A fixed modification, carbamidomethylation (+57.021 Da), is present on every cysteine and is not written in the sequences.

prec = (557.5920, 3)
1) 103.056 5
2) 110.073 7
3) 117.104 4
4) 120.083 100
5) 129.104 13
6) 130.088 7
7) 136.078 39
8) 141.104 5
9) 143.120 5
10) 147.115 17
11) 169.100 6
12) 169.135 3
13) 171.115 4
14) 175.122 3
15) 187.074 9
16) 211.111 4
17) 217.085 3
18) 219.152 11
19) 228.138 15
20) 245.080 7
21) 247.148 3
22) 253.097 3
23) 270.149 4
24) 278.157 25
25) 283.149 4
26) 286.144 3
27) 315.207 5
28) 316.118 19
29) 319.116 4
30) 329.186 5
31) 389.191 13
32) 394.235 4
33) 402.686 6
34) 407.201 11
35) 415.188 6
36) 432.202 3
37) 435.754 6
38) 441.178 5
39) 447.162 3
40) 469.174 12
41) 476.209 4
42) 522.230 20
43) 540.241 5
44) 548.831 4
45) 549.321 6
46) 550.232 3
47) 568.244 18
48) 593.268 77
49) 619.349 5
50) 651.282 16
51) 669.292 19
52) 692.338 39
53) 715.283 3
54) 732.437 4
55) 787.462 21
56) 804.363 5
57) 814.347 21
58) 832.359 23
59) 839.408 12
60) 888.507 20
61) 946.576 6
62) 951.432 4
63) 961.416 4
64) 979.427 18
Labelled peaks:
147.115 → y1 +K
278.157 → y2 +M
407.201 → y3 +E
522.230 → y4 +D
593.268 → y5 +A
692.338 → y6 +V
839.408 → y7 +F
217.085 → b2 +TD
469.174 → b4 +DH
568.244 → b5 +V
669.292 → b6 +T
832.359 → b7 +Y
979.427 → b8 +F
129.104 → y1-H2O
130.088 → y1-NH3
389.191 → y3-H2O
550.232 → b5-H2O
651.282 → b6-H2O
814.347 → b7-H2O
961.416 → b8-H2O
441.178 → a4
804.363 → a7
951.432 → a8
143.120 → VA-CO internal
171.115 → VA internal
187.074 → AD internal
219.152 → FV-CO internal
245.080 → DE internal
247.148 → FV internal
253.097 → DH internal
286.144 → VAD internal
316.118 → ADE internal
415.188 → VADE internal
447.162 → ADEM internal
110.073 → Imm-H
120.083 → Imm-F
136.078 → Imm-Y
Proposed peptides:
* TDDHVTYFVADEMK	99%
Formula: C73H107N17O26S
Calculated mass: 1669.7294 Da
Bonds covered: 11 of 13
Protein's organism: Carnobacterium divergens
Neutral mass: 1669.754 Da
Order taken from the database: T1-D2, D3-H4

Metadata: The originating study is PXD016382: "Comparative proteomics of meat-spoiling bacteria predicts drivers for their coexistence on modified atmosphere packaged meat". Conditions of this sample: material: bacterial cells; medium: meat simulation medium; time: exponential growth phase. The digesting enzyme was trypsin. Setup: Q Exactive HF-X, HCD.